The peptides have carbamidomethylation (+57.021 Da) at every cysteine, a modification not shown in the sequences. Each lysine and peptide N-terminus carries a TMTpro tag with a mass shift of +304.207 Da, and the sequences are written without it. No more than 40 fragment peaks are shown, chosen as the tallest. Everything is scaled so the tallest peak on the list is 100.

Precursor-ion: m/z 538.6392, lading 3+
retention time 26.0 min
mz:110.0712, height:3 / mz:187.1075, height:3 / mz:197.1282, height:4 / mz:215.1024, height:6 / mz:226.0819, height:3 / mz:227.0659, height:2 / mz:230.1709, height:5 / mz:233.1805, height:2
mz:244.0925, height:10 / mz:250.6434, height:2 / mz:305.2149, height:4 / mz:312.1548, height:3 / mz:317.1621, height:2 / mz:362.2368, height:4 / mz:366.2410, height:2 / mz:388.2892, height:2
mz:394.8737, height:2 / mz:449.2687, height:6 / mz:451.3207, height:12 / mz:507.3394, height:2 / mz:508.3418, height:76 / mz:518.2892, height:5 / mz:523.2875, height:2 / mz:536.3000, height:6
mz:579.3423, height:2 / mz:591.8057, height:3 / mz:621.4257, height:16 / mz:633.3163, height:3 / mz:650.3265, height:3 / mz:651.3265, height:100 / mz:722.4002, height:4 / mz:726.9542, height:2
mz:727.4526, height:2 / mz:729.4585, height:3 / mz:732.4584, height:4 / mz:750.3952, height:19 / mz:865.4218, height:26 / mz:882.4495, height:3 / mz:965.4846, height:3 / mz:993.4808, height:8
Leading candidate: GSSDVDQLGK
Assignment confidence: very strong, 99%
Formula: C56[13C]14H118N14[15N]4O24
Calculated monoisotopic mass: 1612.8917 Da
Precursor error: +2.5 ppm
Matched intensity: 86%
Bonds covered: 9 of 9
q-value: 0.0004
From protein: Cyclin-dependent kinase 6 (CDK6, Q00534)
Protein's organism: Homo sapiens
Observed mass: 1612.896 Da
Ion assignments:
  187.11 int DV-CO
  215.10 int DV
  244.09 int DQ
  305.21 whole tag
  362.24 b1
  449.27 b2
  451.32 y1
  508.34 y2
  518.29 b3-H2O
  536.30 b3
  621.43 y3
  633.32 b4-H2O
  651.33 b4
  722.40 a5
  732.46 y4-NH3
  750.40 b5
  865.42 b6
  965.48 a7
  993.48 b7

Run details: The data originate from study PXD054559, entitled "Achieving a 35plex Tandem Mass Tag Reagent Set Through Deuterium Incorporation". This sample is of Homo sapiens origin. Experimental condition: material: cells. Proteolysis: trypsin. MS2 fragmentation method: HCD.